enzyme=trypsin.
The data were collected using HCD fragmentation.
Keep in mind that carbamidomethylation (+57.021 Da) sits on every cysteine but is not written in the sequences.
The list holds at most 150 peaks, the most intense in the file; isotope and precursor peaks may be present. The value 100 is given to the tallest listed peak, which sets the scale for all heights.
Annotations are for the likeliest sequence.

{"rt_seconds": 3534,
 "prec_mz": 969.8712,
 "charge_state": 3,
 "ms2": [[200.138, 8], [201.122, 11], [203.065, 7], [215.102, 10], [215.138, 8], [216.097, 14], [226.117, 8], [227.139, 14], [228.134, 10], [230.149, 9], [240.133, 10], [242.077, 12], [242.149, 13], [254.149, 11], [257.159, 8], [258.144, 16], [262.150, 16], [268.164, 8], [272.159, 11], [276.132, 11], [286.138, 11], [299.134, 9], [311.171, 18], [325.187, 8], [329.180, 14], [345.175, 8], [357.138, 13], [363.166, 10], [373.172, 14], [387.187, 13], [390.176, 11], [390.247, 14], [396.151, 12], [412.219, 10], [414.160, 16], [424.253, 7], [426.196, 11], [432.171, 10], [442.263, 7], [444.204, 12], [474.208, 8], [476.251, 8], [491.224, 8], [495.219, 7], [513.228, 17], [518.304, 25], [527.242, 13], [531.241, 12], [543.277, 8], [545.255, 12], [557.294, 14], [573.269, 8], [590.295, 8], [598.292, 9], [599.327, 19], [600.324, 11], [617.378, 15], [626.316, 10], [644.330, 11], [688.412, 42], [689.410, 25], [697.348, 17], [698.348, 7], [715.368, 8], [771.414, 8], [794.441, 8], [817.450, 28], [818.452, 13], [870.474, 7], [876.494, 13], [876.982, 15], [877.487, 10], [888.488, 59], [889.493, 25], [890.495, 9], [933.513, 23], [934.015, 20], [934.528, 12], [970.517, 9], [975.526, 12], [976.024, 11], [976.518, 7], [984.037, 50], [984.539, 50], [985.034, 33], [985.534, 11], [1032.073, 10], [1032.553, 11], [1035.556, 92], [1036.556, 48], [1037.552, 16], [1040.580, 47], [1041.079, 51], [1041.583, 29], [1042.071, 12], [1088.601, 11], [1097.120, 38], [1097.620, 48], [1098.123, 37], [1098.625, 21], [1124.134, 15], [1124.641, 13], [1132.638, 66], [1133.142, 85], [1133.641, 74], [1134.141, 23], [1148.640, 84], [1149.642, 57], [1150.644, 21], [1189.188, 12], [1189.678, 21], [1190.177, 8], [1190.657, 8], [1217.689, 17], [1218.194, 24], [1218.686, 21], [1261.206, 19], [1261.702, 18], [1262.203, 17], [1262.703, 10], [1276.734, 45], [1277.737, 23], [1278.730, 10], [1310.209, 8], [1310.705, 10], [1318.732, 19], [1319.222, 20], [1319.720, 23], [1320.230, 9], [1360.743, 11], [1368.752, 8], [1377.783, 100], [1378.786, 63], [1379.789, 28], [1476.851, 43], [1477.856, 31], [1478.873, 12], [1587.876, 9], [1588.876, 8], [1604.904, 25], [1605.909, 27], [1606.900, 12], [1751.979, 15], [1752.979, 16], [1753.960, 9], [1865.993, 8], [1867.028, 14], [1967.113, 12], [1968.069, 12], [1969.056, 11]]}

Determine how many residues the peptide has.
Residue count: 27.

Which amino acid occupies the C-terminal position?
Arginine, i.e. R.

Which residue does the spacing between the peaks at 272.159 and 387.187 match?
The gap amounts to 115.028; the matching residue is aspartate (D) at residue mass 115.027.

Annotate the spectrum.
262.150 y2
390.247 y3
518.304 y4
617.378 y5
688.412 y6
817.450 y7
888.488 y8
1035.556 y9
1148.640 y10
1276.734 y11
1377.783 y12
1476.851 y13
1604.904 y14
1751.979 y15
876.494 y15++
933.513 y16++
984.037 y17++
1040.580 y18++
1097.120 y19++
1132.638 y20++
1189.188 y21++
1217.689 y22++
1261.206 y23++
1318.732 y24++
272.159 b3
387.187 b4
531.241 b6
644.330 b7
715.368 b8
870.474 y8-H2O
1360.743 y12-NH3
1587.876 y14-NH3
794.441 y14-NH3++
975.526 y17-NH3++
1032.073 y18-NH3++
1088.601 y19-NH3++
1124.134 y20-NH3++
1310.209 y24-NH3++
254.149 b3-H2O
513.228 b6-H2O
626.316 b7-H2O
697.348 b8-H2O
200.138 int(QV-CO)
201.122 int(VT)
203.065 int(DS)
215.102 int(VD)
215.138 int(LT)
216.097 int(TN)
228.134 int(QV)
230.149 int(TK)
240.133 int(SGI-H2O)
242.149 int(GIA)
257.159 int(QK)
258.144 int(SGI)
276.132 int(FQ)
286.138 int(AVD)
311.171 int(LTN-H2O)
329.180 int(LTN)
363.166 int(TNF)
373.172 int(AVDS)
390.176 int(NFQ)
442.263 int(LLTN)
476.251 int(LTNF)
491.224 int(TNFQ)
689.410 y6 isotope
698.348 b8-H2O isotope
818.452 y7 isotope
889.493 y8 isotope
890.495 y8 2nd isotope
934.015 y16++ isotope
976.024 y17-NH3++ isotope
976.518 y17-NH3++ 2nd isotope
984.539 y17++ isotope
985.034 y17++ 2nd isotope
985.534 y17++ 3rd isotope
1036.556 y9 isotope
1037.552 y9 2nd isotope
1041.079 y18++ isotope
1041.583 y18++ 2nd isotope
1097.620 y19++ isotope
1098.123 y19++ 2nd isotope
1098.625 y19++ 3rd isotope
1124.641 y20-NH3++ isotope
1133.142 y20++ isotope
1133.641 y20++ 2nd isotope
1134.141 y20++ 3rd isotope
1149.642 y10 isotope
1150.644 y10 2nd isotope
1218.194 y22++ isotope
1218.686 y22++ 2nd isotope
1261.702 y23++ isotope
1262.203 y23++ 2nd isotope
1262.703 y23++ 3rd isotope
1277.737 y11 isotope
1278.730 y11 2nd isotope
1310.705 y24-NH3++ isotope
1319.222 y24++ isotope
1319.720 y24++ 2nd isotope
1320.230 y24++ 3rd isotope
1378.786 y12 isotope
1379.789 y12 2nd isotope
1477.856 y13 isotope
1588.876 y14-NH3 isotope
1605.909 y14 isotope
1606.900 y14 2nd isotope
1752.979 y15 isotope

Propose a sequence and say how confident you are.
TAVDSGIALLTNFQVTKLFAEAVQKSR
Chance of being right: 99%